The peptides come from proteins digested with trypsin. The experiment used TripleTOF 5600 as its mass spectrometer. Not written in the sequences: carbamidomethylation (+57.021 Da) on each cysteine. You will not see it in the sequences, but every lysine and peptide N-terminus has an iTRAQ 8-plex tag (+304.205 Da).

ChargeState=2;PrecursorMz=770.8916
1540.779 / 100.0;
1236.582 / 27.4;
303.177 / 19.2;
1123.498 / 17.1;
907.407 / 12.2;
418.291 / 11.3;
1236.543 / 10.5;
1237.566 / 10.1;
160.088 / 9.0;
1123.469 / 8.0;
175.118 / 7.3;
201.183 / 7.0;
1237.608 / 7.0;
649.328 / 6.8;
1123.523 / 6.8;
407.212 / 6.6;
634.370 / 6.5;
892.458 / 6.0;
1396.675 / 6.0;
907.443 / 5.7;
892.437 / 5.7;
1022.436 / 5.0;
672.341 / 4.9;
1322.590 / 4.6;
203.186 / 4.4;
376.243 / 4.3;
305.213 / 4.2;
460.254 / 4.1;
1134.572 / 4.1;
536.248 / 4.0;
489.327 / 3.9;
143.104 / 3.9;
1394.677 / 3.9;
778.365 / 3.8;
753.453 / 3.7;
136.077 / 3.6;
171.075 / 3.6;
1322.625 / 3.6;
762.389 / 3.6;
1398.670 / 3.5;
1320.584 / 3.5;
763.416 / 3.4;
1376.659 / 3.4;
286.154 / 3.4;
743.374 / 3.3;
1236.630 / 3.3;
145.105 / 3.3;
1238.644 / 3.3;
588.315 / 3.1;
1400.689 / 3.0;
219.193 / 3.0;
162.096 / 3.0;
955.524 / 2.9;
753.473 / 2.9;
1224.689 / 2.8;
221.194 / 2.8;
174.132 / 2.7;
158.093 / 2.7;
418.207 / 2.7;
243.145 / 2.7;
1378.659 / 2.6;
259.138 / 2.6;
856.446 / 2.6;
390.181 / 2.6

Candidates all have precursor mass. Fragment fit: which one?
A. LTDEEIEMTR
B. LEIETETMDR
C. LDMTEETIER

Best fit: A

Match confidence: confident
Assigned peaks:
175.12  y1
407.21  y3
536.25  y4
649.33  y5
778.37  y6
907.41  y7
1022.44  y8
1123.50  y9
418.29  b1
634.37  b3
763.42  b4
892.46  b5
1134.57  b7
158.09  y1-NH3
259.14  y2-NH3
390.18  y3-NH3
762.39  prec-NH3^2
1540.78  prec
305.21  tag ion